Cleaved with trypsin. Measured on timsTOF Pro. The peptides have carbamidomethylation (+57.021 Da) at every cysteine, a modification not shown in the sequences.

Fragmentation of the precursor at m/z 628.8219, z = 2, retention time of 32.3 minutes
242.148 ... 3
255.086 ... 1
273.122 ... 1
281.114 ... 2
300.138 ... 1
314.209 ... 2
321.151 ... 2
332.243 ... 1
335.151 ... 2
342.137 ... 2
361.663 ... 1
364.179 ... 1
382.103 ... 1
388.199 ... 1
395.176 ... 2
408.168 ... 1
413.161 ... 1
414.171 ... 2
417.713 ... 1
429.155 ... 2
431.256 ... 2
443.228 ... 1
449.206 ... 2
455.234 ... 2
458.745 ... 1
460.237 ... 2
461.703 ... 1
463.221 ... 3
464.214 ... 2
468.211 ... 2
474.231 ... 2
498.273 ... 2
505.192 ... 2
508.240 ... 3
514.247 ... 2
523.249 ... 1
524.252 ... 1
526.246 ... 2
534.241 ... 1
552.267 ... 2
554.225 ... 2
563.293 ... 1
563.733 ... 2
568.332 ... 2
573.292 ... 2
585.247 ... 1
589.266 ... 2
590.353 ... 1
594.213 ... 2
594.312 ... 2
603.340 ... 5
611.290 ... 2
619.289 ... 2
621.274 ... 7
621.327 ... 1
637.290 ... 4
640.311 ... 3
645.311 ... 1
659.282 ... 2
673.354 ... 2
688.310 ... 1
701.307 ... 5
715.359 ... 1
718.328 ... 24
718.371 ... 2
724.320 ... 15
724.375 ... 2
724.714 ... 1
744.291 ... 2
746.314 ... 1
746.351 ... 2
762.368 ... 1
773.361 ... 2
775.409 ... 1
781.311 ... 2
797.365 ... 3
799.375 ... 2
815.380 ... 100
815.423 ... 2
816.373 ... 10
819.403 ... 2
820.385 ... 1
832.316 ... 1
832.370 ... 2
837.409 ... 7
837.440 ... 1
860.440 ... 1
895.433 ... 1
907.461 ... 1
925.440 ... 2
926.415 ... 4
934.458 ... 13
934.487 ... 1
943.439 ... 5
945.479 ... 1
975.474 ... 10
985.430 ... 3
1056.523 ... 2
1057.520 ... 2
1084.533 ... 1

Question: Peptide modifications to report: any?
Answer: No modification to report.

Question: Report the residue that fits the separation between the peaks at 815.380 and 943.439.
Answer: That is a gap of 128.059, so it matches glutamine (Q) (residue mass 128.059).

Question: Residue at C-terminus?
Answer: Arginine, i.e. R.

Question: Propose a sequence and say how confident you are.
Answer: SILQPPSAQCR
Estimated probability: 99%
Other candidates: none close

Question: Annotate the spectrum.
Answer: 335.151 -> y2 | 534.241 -> y4 | 621.274 -> y5 | 718.328 -> y6 | 815.380 -> y7 | 943.439 -> y8 | 1056.523 -> y9 | 314.209 -> b3 | 701.307 -> y6-17 | 797.365 -> y7-18 | 926.415 -> y8-17 | 463.221 -> y8-18^2 | 242.148 -> LQ internal | 1057.520 -> y9 M+1